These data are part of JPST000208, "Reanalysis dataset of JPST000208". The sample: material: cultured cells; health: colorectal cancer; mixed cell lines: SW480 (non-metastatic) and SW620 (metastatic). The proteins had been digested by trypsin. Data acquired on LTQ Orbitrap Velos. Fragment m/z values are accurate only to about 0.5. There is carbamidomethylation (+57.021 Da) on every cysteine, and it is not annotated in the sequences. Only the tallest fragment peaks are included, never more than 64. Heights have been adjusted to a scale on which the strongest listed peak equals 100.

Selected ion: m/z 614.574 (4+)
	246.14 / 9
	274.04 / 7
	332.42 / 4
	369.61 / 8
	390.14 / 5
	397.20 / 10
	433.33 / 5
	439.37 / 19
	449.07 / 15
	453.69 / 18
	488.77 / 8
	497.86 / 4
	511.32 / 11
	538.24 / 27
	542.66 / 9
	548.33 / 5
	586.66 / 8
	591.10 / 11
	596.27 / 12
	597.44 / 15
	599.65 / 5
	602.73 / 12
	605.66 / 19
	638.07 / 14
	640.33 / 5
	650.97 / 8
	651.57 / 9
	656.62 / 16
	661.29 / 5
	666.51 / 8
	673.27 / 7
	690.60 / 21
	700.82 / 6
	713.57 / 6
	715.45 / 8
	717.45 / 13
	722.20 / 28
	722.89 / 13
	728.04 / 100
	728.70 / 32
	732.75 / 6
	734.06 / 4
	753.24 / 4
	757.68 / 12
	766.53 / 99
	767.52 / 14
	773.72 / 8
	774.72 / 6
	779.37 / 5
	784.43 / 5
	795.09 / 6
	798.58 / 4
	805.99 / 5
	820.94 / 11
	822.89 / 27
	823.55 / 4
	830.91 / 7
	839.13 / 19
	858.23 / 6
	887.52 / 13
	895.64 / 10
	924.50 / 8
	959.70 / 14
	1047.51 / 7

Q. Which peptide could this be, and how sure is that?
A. CILTGHELPCRLPELQVYTR (confidence 0.99)

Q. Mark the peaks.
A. 439.37 (y3); 538.24 (y4); 666.51 (y5); 779.37 (y6); 766.53 (y12²⁺); 822.89 (y13²⁺); 887.52 (y14²⁺); 690.60 (y17³⁺); 274.04 (b2); 924.50 (b8); 839.13 (b14²⁺); 895.64 (b15²⁺); 597.44 (b15³⁺); 959.70 (b16²⁺); 246.14 (a2); 511.32 (b9²⁺ or y12³⁺); 638.07 (y10²⁺ or y15³⁺)

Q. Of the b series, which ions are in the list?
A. b2, b8, b14, b15 and b16.

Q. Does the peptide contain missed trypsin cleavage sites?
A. Missed cleavages: 1; C-terminal to R11.

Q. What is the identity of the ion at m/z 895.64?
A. The peak at m/z 895.64 is b15²⁺: the first 15 residues (CILTGHELPCRLPEL), charge 2+.

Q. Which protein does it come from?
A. Surfeit locus protein 2 (SURF2, Q15527), residues 29 to 48.